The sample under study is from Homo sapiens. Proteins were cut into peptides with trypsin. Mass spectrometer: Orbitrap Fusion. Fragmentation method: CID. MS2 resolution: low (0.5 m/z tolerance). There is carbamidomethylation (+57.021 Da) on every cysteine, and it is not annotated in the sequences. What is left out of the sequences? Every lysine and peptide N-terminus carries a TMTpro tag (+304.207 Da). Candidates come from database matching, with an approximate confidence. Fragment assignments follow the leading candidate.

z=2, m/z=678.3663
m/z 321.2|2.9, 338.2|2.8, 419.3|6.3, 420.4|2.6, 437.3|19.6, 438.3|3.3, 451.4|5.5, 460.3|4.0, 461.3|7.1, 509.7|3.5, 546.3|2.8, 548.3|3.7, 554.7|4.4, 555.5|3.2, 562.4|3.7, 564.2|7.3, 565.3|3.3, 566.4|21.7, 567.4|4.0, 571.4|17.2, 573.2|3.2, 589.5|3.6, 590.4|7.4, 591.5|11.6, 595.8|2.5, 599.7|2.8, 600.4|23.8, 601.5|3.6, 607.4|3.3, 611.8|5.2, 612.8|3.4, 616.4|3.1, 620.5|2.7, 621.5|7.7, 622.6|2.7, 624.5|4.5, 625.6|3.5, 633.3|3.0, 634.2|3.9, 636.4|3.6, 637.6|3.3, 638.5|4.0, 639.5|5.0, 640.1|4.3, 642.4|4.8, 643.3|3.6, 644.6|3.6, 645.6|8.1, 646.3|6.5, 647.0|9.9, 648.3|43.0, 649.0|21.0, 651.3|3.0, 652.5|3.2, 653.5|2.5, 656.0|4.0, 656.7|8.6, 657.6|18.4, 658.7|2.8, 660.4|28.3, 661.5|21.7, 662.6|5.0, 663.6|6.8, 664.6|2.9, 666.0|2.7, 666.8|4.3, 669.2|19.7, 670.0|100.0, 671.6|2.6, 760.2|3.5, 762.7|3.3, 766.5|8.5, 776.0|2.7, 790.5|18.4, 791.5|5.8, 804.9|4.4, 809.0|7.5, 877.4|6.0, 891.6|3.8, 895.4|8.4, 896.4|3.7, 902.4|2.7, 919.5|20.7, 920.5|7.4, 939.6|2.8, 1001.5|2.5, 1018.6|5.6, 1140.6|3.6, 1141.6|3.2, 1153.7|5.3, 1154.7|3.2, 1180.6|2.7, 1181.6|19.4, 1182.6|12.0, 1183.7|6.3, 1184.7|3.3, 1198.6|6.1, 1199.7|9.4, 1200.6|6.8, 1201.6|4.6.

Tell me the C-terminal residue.
Arginine, i.e. R.

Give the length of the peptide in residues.
Peptide length = 8 residues.

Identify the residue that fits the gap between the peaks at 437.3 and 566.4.
The step is 129.1; glutamate (E) has residue mass 129.0 and matches it.

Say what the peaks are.
338.2: y2 +YR; 437.3: y3 +V; 566.4: y4 +E; 766.5: y6 +AE; 895.4: y7 +E; 461.3: b1 +R; 590.4: b2 +E; 661.5: b3 +A; 790.5: b4 +E; 919.5: b5 +E; 1018.6: b6 +V; 1181.6: b7 +Y; 591.5: b7++; 321.2: y2-NH3; 419.3: y3-H2O; 548.3: y4-H2O; 877.4: y7-H2O; 1001.5: b6-NH3; 562.4: a2; 669.2: precursor-H2O++; 438.3: y3 M+1; 567.4: y4 M+1; 662.6: b3 M+1; 791.5: b4 M+1; 896.4: y7 M+1; 920.5: b5 M+1; 1182.6: b7 M+1

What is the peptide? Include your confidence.
REAEEVYR
Chance of being right: 99%

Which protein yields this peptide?
Putative RNA-binding protein Luc7-like 2 (LUC7L2, Q9Y383), residues 167 to 174.

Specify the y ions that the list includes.
y2, y3, y4, y6 and y7.

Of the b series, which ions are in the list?
b1, b2, b3, b4, b5, b6 and b7.